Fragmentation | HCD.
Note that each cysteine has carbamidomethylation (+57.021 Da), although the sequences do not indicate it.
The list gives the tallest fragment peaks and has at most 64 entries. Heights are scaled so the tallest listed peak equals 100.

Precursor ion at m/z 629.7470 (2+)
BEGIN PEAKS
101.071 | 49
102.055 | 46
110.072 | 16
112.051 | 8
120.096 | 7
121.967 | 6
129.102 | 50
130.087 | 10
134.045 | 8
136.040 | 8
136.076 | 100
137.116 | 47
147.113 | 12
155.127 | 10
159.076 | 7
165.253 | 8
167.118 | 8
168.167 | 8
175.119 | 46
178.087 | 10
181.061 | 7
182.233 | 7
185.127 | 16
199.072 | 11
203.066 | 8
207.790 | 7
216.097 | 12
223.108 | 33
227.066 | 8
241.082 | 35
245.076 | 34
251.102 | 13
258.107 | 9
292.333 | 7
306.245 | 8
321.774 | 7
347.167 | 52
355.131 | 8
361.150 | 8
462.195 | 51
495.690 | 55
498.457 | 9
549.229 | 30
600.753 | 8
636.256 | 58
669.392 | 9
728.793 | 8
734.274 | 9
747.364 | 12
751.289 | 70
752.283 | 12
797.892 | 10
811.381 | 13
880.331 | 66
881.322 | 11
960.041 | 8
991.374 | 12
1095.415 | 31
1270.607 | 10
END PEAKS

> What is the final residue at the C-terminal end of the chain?
Arginine, R.

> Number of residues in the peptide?
Length: 11 residues.

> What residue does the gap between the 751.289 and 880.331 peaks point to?
They sit 129.042 apart, and that matches glutamate (E) (residue mass 129.043).

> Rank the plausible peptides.
1. YSQEDSSDGDR | 99%

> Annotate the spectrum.
101.07 Q immonium
102.06 E immonium
136.08 Y immonium
175.12 y1
203.07 int DS
216.10 int SQ
223.11 a2
227.07 int ED-H2O
245.08 int ED
251.10 b2
258.11 int QE
347.17 y3
361.15 b3-H2O
462.20 y4
495.69 y9-H2O++
549.23 y5
636.26 y6
751.29 y7
880.33 y8
991.37 y9-NH3
1095.42 y10

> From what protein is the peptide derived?
ADP-ribosylation factor-binding protein GGA3 (GGA3, Q9NZ52), residues 235 to 245.

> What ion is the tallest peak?
For m/z 136.076, the assignment is Y immonium: the immonium ion of tyrosine.

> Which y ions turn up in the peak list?
y1, y3, y4, y5, y6, y7, y8 and y10.

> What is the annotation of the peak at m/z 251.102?
The peak at m/z 251.102 is assigned to b2, which represents the first 2 residues (YS), charge 1+.